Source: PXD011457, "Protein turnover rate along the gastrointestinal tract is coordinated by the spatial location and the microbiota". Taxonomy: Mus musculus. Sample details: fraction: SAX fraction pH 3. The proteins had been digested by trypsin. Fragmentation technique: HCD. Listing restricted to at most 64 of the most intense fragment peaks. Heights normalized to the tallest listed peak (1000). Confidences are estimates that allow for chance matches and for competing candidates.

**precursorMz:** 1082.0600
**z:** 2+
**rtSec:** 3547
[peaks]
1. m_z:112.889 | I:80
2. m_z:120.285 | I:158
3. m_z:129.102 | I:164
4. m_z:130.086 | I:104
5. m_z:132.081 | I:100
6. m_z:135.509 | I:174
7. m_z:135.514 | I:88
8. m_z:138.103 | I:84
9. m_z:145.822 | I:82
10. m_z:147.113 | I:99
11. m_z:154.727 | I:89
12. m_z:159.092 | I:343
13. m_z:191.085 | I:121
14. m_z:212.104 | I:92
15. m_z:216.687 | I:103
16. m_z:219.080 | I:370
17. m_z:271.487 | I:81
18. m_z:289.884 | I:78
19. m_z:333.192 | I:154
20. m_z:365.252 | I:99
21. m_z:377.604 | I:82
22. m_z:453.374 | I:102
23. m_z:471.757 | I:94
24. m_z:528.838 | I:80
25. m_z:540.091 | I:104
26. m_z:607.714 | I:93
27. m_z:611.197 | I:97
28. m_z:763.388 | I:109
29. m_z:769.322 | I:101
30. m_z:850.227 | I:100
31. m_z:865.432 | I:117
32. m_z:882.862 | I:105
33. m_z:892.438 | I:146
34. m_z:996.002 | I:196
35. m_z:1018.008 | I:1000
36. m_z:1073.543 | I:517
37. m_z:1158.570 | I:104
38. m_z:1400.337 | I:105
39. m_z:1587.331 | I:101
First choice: SMLFQRELRPNEEVTWK [high, 90%]
Elemental formula: C96H151N27O28S; Theoretical neutral mass: 2162.0943 Da; Cleavages seen: 7 of 16; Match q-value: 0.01; Protein's organism: Mus musculus; Measured neutral mass: 2162.105 Da
Fragment matches: {"y1-H2O": 129.102, "y1-NH3": 130.086, "y1": 147.113, "W immonium": 159.092, "a2": 191.085, "b2": 219.080, "y2": 333.192, "b6": 763.388, "b14++": 865.432, "b7": 892.438, "p-NH3++": 1073.543, "y9": 1158.570}